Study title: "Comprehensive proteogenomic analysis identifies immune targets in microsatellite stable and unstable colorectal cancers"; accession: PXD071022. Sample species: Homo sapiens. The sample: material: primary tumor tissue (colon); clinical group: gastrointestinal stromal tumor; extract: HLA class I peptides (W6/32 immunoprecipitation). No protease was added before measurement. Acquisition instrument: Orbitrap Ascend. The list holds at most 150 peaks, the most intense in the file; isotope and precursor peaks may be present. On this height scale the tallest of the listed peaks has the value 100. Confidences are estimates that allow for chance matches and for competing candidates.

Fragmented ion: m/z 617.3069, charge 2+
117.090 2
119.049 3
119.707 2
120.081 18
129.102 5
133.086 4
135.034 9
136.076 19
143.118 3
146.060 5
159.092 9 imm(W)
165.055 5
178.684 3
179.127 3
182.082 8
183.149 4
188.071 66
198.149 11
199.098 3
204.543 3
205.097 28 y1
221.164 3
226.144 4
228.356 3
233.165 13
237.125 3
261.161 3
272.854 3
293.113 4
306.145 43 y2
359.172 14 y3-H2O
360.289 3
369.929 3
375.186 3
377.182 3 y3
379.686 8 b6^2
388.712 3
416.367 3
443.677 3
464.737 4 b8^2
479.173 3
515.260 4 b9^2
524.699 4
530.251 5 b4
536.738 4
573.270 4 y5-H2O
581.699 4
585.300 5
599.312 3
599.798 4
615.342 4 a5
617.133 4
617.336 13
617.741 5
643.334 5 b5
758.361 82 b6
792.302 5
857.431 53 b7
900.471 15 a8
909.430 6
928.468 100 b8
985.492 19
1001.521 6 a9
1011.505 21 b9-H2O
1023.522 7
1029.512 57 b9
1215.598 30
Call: RQMNIDVATW
Probability: 0.99
Runners-up: none in contention
Modified residues: none
Monoisotopic mass: 1232.5972 Da
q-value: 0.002
Source protein: Serine/threonine-protein kinase N1 (PKN1, Q16512)
Protein positions: 506-515